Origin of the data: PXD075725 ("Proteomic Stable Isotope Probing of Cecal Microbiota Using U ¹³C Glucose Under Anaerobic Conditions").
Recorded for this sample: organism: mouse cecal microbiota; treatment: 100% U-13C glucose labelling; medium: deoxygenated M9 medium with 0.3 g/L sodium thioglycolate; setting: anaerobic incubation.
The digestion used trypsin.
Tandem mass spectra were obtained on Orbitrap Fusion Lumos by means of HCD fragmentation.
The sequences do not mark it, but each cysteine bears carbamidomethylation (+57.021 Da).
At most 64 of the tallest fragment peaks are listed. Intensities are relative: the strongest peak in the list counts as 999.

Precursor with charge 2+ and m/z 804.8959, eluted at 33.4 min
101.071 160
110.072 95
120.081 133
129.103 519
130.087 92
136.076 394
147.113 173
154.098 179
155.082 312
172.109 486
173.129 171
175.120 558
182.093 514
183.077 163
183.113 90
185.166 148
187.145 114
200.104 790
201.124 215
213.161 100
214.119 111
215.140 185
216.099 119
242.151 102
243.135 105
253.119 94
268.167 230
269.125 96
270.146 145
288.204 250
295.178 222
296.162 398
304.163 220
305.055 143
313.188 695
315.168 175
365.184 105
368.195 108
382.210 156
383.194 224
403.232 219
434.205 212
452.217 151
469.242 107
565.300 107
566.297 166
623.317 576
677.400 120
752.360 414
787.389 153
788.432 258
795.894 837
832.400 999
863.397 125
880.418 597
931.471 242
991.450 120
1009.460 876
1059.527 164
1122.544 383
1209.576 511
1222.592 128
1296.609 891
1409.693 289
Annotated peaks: y11 1296.609 | y8 1009.460 | parent-H2O++ 795.894 | b2 200.104 | b3 313.188 | y7 880.418 | y5 623.317 | y1 175.120 | b2-H2O 182.093 | y10 1209.576 | a2 172.109 | y6 752.360 | b3-NH3 296.162 | Imm-Y 136.076 | y9 1122.544 | y12 1409.693 | b4-NH3 383.194 | b3-H2O 295.178 | y2 304.163 | y3 403.232 | int IS 201.124 | int LE-CO 215.140 | int IS-CO 173.129 | y4 566.297 | b2-NH3 183.077 | a1 101.071 | b4-H2O 382.210 | y7-NH3 863.397 | y8-H2O 991.450 | b5-H2O 469.242 | int LE 243.135 | int IS-H2O 183.113
Peptide: QAISSLEQEGYVER [0.99]
Modified residues: none | Molecular formula: C68H109N19O26 | Error: -1.2 ppm | Intensity explained: 66% | Backbone bonds with an ion: 12 of 13 | Neutral mass: 1607.777 Da